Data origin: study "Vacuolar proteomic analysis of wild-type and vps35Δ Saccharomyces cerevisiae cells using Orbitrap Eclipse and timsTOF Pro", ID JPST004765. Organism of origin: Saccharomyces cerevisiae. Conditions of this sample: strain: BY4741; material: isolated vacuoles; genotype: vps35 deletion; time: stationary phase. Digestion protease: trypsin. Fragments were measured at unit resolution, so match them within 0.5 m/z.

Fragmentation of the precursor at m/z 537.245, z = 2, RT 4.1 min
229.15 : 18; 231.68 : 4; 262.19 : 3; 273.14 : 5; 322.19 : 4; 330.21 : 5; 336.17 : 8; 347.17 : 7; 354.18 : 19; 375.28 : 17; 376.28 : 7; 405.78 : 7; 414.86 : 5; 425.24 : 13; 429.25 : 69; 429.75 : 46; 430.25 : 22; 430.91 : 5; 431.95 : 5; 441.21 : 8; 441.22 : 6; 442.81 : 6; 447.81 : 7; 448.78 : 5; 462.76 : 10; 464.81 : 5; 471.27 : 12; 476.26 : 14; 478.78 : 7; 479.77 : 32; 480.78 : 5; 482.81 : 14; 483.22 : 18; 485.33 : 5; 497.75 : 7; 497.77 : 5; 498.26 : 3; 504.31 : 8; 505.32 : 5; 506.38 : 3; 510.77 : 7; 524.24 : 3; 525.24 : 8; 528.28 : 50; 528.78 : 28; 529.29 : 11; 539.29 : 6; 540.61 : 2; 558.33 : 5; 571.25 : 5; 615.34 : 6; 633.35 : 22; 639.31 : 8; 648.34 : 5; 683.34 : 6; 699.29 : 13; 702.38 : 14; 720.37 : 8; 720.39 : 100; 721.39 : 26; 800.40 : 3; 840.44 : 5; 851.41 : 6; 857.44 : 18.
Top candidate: DTHSEEISR
Confidence: 0.99
PTMs: none | Theoretical neutral mass: 1072.4785 Da | Explained intensity: 51% | Bond coverage: 7 of 8 | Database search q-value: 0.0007 | Protein: Nucleoside transporter FUN26 (FUN26, P31381) | Neutral mass: 1072.475 Da | Order not fixed by the main ion series: S8-R9
Explained peaks:
229.15 : 18 [?]; 231.68 : 4 [?]; 262.19 : 3 [y2]; 273.14 : 5 [?]; 322.19 : 4 [?]; 330.21 : 5 [?]; 336.17 : 8 [b3-H2O]; 347.17 : 7 [?]; 354.18 : 19 [b3]; 375.28 : 17 [y3]; 376.28 : 7 [?]; 405.78 : 7 [?]; 414.86 : 5 [?]; 425.24 : 13 [?]; 429.25 : 69 [y7++]; 429.75 : 46 [?]; 430.25 : 22 [?]; 430.91 : 5 [?]; 431.95 : 5 [?]; 441.21 : 8 [b4]; 441.22 : 6 [?]; 442.81 : 6 [?]; 447.81 : 7 [?]; 448.78 : 5 [?]; 462.76 : 10 [?]; 464.81 : 5 [?]; 471.27 : 12 [?]; 476.26 : 14 [?]; 478.78 : 7 [?]; 479.77 : 32 [y8++]; 480.78 : 5 [?]; 482.81 : 14 [?]; 483.22 : 18 [?]; 485.33 : 5 [?]; 497.75 : 7 [?]; 497.77 : 5 [?]; 498.26 : 3 [?]; 504.31 : 8 [y4]; 505.32 : 5 [?]; 506.38 : 3 [?]; 510.77 : 7 [?]; 524.24 : 3 [?]; 525.24 : 8 [?]; 528.28 : 50 [p-H2O++]; 528.78 : 28 [?]; 529.29 : 11 [?]; 539.29 : 6 [?]; 540.61 : 2 [?]; 558.33 : 5 [?]; 571.25 : 5 [?]; 615.34 : 6 [y5-H2O]; 633.35 : 22 [y5]; 639.31 : 8 [?]; 648.34 : 5 [?]; 683.34 : 6 [?]; 699.29 : 13 [b6]; 702.38 : 14 [y6-H2O]; 720.37 : 8 [?]; 720.39 : 100 [y6]; 721.39 : 26 [y6 isotope]; 800.40 : 3 [?]; 840.44 : 5 [y7-NH3]; 851.41 : 6 [?]; 857.44 : 18 [y7].